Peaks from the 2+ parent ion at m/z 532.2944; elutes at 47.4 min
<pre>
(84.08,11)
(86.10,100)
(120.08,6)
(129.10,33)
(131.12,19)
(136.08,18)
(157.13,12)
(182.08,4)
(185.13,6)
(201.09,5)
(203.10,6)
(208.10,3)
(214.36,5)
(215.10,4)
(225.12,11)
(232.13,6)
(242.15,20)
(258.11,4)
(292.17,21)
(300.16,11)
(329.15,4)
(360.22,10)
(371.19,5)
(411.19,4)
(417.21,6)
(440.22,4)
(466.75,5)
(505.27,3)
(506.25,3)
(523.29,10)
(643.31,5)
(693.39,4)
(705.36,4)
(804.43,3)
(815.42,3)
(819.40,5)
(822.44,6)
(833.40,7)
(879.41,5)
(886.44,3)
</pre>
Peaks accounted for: y2 at 232.13; y3 at 360.22; y4 at 523.29; y6 at 693.39; y7 at 822.44; b2 at 242.15; b3 at 371.19; y2-17 at 215.10; y4-18 at 505.27; y7-18 at 804.43; y8-18^2 at 466.75; b2-17 at 225.12; EA internal at 201.09; QE internal at 258.11; YK internal at 292.17; EAV internal at 300.16; QEA internal at 329.15; immonium K-17 at 84.08; immonium L/I at 86.10; immonium Y at 136.08
Match: IQEAVYKNV, 99%
Mods: none
Calculated mass: 1062.5710 Da
Error: +3.1 ppm
Cleavages seen: 5 of 8
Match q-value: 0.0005
Taxon: Homo sapiens
Neutral mass: 1062.574 Da
Residues the ladder does not order: I1-Q2, A4-V5, N8-V9

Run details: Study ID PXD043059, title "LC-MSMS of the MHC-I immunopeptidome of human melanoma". Derived from Homo sapiens. Take into account that no protease digestion was applied to these peptides. The mass spectrometer used for acquisition was orbitrap.